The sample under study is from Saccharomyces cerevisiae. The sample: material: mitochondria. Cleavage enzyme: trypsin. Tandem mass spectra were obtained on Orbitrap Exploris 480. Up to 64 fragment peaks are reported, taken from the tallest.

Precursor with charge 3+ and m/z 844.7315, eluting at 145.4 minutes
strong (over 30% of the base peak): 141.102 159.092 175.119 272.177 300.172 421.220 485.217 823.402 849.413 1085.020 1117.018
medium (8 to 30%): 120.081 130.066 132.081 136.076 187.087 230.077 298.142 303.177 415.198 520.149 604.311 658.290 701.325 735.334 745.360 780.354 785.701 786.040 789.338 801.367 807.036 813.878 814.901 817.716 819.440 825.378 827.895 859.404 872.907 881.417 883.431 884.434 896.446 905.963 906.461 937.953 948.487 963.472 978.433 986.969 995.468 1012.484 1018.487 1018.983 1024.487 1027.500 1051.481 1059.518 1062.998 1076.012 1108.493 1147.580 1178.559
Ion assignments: 175.119 [y(1)] | 485.217 [y(3)] | 883.431 [y(7)] | 881.417 [y(16)++] | 937.953 [y(17)++] | 995.468 [y(18)++] | 1059.518 [y(19)++] | 1117.018 [y(20)++] | 807.036 [y(21)+++] | 300.172 [b(2)] | 415.198 [b(3)] | 658.290 [b(5)] | 421.220 [y(3)-CH4SO] | 819.440 [y(7)-CH4SO] | 780.354 [y(14)-H2O++] | 849.413 [y(16)-CH4SO++] | 872.907 [y(16)-NH3++] | 905.963 [y(17)-CH4SO++] | 963.472 [y(18)-CH4SO++] | 986.969 [y(18)-NH3++] | 1027.500 [y(19)-CH4SO++] | 1085.020 [y(20)-CH4SO++] | 1108.493 [y(20)-NH3++] | 825.378 [b(7)-NH3] | 272.177 [a(2)] | 823.402 [parent-CH4SO+++] | 136.076 [Imm-Y] | 159.092 [Imm-W] | 884.434 [y(7) isotope] | 906.461 [y(17)-CH4SO++ isotope]
Best match: LWDQDIAIAGTGQIEGLLDYM[Oxidation]R + a potassium ion in place of a proton (+37.956 Da) (site open), 40%
Measured neutral mass: 2531.173 Da